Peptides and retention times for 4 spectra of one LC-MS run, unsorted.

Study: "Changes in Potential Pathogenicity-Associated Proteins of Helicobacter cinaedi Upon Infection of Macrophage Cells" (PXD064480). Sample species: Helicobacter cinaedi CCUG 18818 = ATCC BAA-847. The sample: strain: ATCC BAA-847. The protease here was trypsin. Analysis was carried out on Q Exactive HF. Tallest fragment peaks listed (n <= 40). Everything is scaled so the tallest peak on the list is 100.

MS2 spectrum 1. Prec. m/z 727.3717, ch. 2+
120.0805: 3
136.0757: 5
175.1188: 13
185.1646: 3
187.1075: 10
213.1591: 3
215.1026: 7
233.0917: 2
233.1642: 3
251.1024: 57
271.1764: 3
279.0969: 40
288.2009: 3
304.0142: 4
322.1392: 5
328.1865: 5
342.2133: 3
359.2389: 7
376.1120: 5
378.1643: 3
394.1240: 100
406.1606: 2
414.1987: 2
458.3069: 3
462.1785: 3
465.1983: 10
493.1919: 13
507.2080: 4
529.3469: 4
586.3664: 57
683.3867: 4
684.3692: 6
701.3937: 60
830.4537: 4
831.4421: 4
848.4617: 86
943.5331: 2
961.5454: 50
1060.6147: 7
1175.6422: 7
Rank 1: DYDVLFN(+0.98)GAVALR
Match confidence: 99%
Matched peaks:
ion	m/z
immonium F	120.0805
immonium Y	136.0757
y(1)+	175.1188
internal-VL-CO	185.1646
internal-DV-CO	187.1075
internal-VL	213.1591
internal-DV	215.1026
a(2)+	251.1024
y(2)-NH3+	271.1764
b(2)+	279.0969
y(2)+	288.2009
internal-DVL	328.1865
y(3)-NH3+	342.2133
y(3)+	359.2389
b(3)-H2O+	376.1120
internal-YDV	378.1643
b(3)+	394.1240
y(4)+	458.3069
a(4)+	465.1983
b(4)+	493.1919
y(5)+	529.3469
y(6)+	586.3664
y(7)-NH3+	684.3692
y(7)+	701.3937
y(8)-NH3+	831.4421
y(8)+	848.4617
y(9)+	961.5454
y(10)+	1060.6147
y(11)+	1175.6422
RT: 116.5 min

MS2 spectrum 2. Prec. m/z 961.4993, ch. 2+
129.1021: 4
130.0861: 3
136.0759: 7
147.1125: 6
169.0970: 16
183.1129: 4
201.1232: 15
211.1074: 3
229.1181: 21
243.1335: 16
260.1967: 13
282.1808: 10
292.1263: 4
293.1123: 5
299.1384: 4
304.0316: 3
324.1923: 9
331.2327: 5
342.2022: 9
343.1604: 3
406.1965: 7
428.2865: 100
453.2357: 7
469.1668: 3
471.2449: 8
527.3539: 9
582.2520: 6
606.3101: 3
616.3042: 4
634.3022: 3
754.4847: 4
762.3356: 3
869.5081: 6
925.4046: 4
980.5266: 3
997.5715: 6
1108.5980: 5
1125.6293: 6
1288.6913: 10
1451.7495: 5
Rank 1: EVLEYYQQN(+0.98)NLVPAIK
Match confidence: 90%
Alternative assignments: EVLEYYQQNN(+0.98)LVPAIK (confidence 5%)
Matched peaks, taking the likeliest candidate:
ion	m/z
y(1)-H2O+	129.1021
y(1)-NH3+	130.0861
immonium Y	136.0759
y(1)+	147.1125
internal-PA	169.0970
a(2)+	201.1232
b(2)-H2O+	211.1074
b(2)+	229.1181
internal-LE	243.1335
y(2)+	260.1967
internal-PAI	282.1808
internal-YQ	292.1263
internal-EY	293.1123
b(3)-H2O+	324.1923
y(3)+	331.2327
b(3)+	342.2022
internal-N(+0.98)NL	343.1604
internal-LEY	406.1965
y(4)+	428.2865
b(4)-H2O+	453.2357
b(4)+	471.2449
y(5)+	527.3539
a(5)+	606.3101
b(5)-H2O+	616.3042
b(5)+	634.3022
y(7)+	754.4847
y(8)+	869.5081
y(9)+	997.5715
y(10)-NH3+	1108.5980
y(10)+	1125.6293
y(11)+	1288.6913
y(12)+	1451.7495
RT: 107.7 min

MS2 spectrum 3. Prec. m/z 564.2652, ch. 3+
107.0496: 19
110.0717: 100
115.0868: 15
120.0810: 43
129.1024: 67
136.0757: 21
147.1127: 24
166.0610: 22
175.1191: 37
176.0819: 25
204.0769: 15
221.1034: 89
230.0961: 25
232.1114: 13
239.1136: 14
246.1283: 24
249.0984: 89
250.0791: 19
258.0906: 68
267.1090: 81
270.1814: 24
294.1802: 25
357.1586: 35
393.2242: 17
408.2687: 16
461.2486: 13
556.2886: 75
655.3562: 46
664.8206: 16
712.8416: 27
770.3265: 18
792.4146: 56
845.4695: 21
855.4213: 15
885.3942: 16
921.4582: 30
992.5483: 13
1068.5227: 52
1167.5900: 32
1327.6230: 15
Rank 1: EHPC(+57.02)VFEHVYFAR
Match confidence: 99%
Matched peaks:
ion	m/z
immonium H	110.0717
immonium F	120.0810
immonium Y	136.0757
y(1)+	175.1191
internal-PC(+57.02)-CO	230.0961
a(2)+	239.1136
b(2)-H2O+	249.0984
internal-PC(+57.02)	258.0906
b(2)+	267.1090
internal-PC(+57.02)V	357.1586
y(3)+	393.2242
y(4)+	556.2886
y(5)+	655.3562
y(11)++	712.8416
b(6)+	770.3265
y(6)+	792.4146
y(7)+	921.4582
y(8)+	1068.5227
y(9)+	1167.5900
y(10)+	1327.6230
RT: 71.2 min

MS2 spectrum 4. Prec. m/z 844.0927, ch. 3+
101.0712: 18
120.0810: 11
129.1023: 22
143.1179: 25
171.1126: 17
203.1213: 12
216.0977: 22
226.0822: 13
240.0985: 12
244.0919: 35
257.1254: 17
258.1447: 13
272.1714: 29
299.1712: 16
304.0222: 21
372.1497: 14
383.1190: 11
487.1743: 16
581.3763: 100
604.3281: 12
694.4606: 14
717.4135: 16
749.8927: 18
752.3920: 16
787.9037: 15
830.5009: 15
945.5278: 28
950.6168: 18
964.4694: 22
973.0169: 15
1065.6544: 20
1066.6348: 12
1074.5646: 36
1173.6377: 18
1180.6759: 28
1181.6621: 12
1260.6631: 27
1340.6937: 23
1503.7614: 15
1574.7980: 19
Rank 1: NEQDVSAVLAYC(+57.02)N(+0.98)DQKIPVIPR
Match confidence: 95%
Matched peaks:
ion	m/z
immonium Q	101.0712
internal-AV-CO	143.1179
internal-AV	171.1126
a(2)+	216.0977
b(2)-H2O+	226.0822
b(2)+	244.0919
internal-VSA	258.1447
y(2)+	272.1714
b(3)+	372.1497
b(4)+	487.1743
y(5)+	581.3763
y(6)+	694.4606
y(12)++	752.3920
y(13)++	787.9037
y(8)+	950.6168
y(17)++	973.0169
y(9)+	1065.6544
y(10)+	1180.6759
y(11)+	1340.6937
y(12)+	1503.7614
y(13)+	1574.7980
RT: 109.0 min